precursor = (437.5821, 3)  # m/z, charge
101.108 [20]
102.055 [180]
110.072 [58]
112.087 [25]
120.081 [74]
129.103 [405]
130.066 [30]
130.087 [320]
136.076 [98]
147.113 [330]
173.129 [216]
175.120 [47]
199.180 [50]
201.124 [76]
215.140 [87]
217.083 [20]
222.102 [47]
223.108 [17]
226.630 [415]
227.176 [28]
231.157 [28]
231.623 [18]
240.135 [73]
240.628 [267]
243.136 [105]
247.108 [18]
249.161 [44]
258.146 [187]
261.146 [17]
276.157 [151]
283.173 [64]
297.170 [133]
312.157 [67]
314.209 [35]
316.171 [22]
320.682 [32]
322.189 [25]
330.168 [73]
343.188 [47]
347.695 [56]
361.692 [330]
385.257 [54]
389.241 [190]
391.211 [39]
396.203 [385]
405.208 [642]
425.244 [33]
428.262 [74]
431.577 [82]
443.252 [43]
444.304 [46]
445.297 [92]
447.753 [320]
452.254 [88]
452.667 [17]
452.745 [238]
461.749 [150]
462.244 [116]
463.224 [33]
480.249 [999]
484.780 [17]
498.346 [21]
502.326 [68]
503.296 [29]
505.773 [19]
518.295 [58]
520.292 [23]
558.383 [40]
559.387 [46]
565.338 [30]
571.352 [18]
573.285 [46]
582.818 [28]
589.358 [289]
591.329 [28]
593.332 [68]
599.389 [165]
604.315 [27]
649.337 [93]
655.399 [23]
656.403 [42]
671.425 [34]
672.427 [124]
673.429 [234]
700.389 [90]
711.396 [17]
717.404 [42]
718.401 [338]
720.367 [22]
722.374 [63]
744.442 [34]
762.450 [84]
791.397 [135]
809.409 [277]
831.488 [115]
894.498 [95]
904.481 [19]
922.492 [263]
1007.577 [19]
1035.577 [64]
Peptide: RWHLESILEK (near certain)
Elemental formula: C60H95N17O16
Calculated monoisotopic mass: 1309.7143 Da
Precursor mass error: +7.8 ppm
Intensity explained: 72%
Bond coverage: 8 of 9
Protein's organism: Nitratidesulfovibrio vulgaris
Interpreted peaks:
y1+	147.113
y2+	276.157
y3+	389.241
y4+	502.326
y5+	589.358
y6+	718.401
y7+	831.488
y8++	484.780
b2+	343.188
b3+	480.249
b3++	240.628
b4+	593.332
b4++	297.170
b5+	722.374
b5++	361.692
b6+	809.409
b6++	405.208
b7+	922.492
b7++	461.749
b8+	1035.577
b8++	518.295
b9++	582.818
y1-H2O+	129.103
y1-NH3+	130.087
y2-H2O+	258.146
y5-H2O+	571.352
y6-H2O+	700.389
b3-NH3+	463.224
b3-H2O++	231.623
b6-H2O+	791.397
b6-H2O++	396.203
b7-H2O+	904.481
b7-H2O++	452.745
a3+	452.254
a4+	565.338
a7+	894.498
a8+	1007.577
precursor-H2O+++	431.577
int SI-CO	173.129
int IL-CO	199.180
int SI	201.124
int LE-CO	215.140
int ES	217.083
int IL	227.176
int LE	243.136
int LES-H2O	312.157
int SIL	314.209
int LES	330.168
int LESI	443.252
immonium K	101.108
immonium E	102.055
immonium H	110.072
immonium R-NH3	112.087

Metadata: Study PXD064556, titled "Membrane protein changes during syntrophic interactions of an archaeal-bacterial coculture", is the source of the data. The study covers Nitratidesulfovibrio vulgaris str. Hildenborough and Methanococcus maripaludis S2. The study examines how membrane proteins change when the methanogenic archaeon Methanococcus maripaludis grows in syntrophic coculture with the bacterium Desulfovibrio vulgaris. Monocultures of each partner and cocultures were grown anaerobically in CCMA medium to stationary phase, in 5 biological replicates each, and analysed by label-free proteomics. Conditions of this sample: material: whole cells; medium: CCMA medium, anaerobic, 37 °C; time: stationary phase. Proteins were subjected to digestion with trypsin. Recorded with HCD fragmentation (instrument: Orbitrap Exploris 480).